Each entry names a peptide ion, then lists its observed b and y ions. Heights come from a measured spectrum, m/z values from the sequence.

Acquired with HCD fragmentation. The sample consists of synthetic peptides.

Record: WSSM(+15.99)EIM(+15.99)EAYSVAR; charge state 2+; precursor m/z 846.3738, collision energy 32
[942.435,100] y8
[795.400,83] y7
[666.357,73] y6
[595.320,66] y5
[432.257,60] y4
[246.156,48] y2
[1055.519,43] y9
[1184.562,34] y10
[175.119,27] y1
[345.224,20] y3
[274.119,17] b2
[637.229,9] b5
[361.151,7] b3
[1418.629,7] y12
[1505.661,7] y13
[1331.597,5] y11
[508.186,4] b4
[709.818,4] y12 2+
[750.313,4] b6

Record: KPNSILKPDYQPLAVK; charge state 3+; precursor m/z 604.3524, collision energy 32
[1030.557,100] y9
[653.398,98] b6
[515.782,93] y9 2+
[527.355,91] y5
[841.977,67] y15 2+
[147.113,62] y1
[642.851,53] b11 2+
[818.477,47] y7
[781.493,42] b7
[246.181,36] y2
[540.314,36] b5
[933.504,31] y8
[783.438,27] b14 2+
[317.218,22] y3
[497.290,22] b9 2+
[636.372,20] y11 2+
[226.155,18] b2
[793.451,18] y14 2+
[578.822,13] b10 2+
[579.830,13] y10 2+
[691.377,13] b12 2+
[736.430,13] y13 2+
[747.919,13] b13 2+
[1158.652,13] y10
[832.972,11] b15 2+
[655.414,9] y6
[1284.695,9] b11
[427.230,7] b4
[439.777,7] b8 2+
[1271.736,7] y11
[340.198,4] b3
[993.573,4] b9
[430.302,2] y4

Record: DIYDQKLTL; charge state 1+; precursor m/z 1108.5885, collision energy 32
[229.118,100] b2
[876.446,99] b7
[507.209,59] b4
[392.182,46] b3
[474.329,39] y4
[635.267,31] b5
[977.494,21] b8
[763.362,18] b6
[233.150,12] y2
[602.387,12] y5

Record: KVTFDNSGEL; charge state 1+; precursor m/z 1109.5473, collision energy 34
[591.314,100] b5
[978.453,43] b9
[476.287,36] b4
[329.218,30] b3
[705.357,24] b6
[792.389,23] b7
[228.171,21] b2
[849.410,15] b8
[882.384,10] y8
[519.241,9] y5
[781.336,8] y7
[405.198,6] y4
[634.268,5] y6
[261.145,4] y2
[318.166,3] y3

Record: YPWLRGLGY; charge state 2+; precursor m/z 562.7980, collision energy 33
[481.266,100] y8 2+
[864.473,70] y7
[678.393,33] y6
[961.525,27] y8
[261.123,9] b2
[239.103,8] y2
[565.309,8] y5
[182.081,7] y1
[432.740,3] y7 2+
[886.493,3] b7
[943.515,3] b8
[447.203,2] b3
[472.261,2] b8 2+
[443.750,1] b7 2+

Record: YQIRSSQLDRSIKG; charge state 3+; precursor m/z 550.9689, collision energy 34
[680.389,100] y12 2+
[159.113,85] y3 2+
[667.844,76] b11 2+
[744.418,72] y13 2+
[724.386,56] b12 2+
[292.129,38] b2
[204.134,35] y2
[624.328,34] b10 2+
[788.462,25] y7
[675.378,22] y6
[735.378,20] b6
[623.847,19] y11 2+
[560.352,13] y5
[863.437,12] b7
[1091.548,11] b9
[280.679,8] y5 2+
[502.280,7] y9 2+
[1090.585,5] y10
[394.735,4] y7 2+
[405.213,2] b3

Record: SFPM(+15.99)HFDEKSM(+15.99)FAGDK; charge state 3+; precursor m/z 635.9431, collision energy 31
[836.361,100] y14 2+
[714.317,65] y12 2+
[771.334,32] y7
[235.108,28] b2
[514.740,27] y9 2+
[147.113,23] y1
[645.787,22] y11 2+
[763.323,20] b6
[319.161,16] y3
[787.834,14] y13 2+
[390.198,11] y4
[1028.472,9] y9
[1143.499,9] y10
[572.253,8] y10 2+
[684.302,8] y6
[1290.567,8] y11
[450.218,7] y8 2+
[878.350,7] b7
[899.429,7] y8
[262.140,4] y2

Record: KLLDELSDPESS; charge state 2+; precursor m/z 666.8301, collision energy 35
[914.483,100] b8
[193.082,92] y2
[419.177,43] y4
[106.050,26] y1
[712.424,23] b6
[599.340,21] b5
[470.297,20] b4
[1140.578,20] b10
[355.270,17] b3
[799.456,15] b7
[242.186,11] b2
[506.271,5] b9 2+
[322.124,4] y3
[534.204,4] y5
[1011.536,4] b9
[457.745,3] b8 2+
[356.716,2] b6 2+
[400.232,1] b7 2+
[570.793,1] b10 2+

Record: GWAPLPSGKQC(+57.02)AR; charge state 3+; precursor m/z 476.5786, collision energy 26
[452.227,100] y8 2+
[592.814,78] y11 2+
[557.295,62] y10 2+
[244.108,51] b2
[903.447,35] y8
[508.769,14] y9 2+
[315.145,7] b3
[806.394,4] y7
[534.245,3] y4
[719.362,3] y6
[1016.531,3] y9
[403.701,2] y7 2+
[175.119,1] y1
[360.185,1] y6 2+

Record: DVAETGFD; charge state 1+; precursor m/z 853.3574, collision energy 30
[215.103,100] b2
[286.140,89] b3
[281.113,85] y2
[439.182,69] y4
[415.182,49] b4
[573.251,34] b6
[516.230,28] b5
[338.135,23] y3
[568.225,15] y5

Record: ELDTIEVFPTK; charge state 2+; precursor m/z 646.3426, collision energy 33
[345.213,100] y3
[720.393,55] y6
[492.282,44] y4
[1049.551,29] y9
[833.477,25] y7
[591.350,19] y5
[243.134,16] b2
[934.524,14] y8
[459.209,12] b4
[147.113,11] y1
[248.160,9] y2
[358.161,3] b3
[417.242,1] y7 2+
[572.293,1] b5
[1162.635,1] y10

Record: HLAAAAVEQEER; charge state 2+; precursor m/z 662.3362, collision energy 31
[1073.522,100] y10
[251.150,81] b2
[1002.485,27] y9
[1186.606,23] y11
[931.448,17] y8
[175.119,15] y1
[860.411,15] y7
[322.187,12] b3
[393.224,8] b4
[464.262,7] b5
[690.305,6] y5
[789.374,6] y6
[535.299,5] b6
[561.263,5] y4
[1020.511,2] b10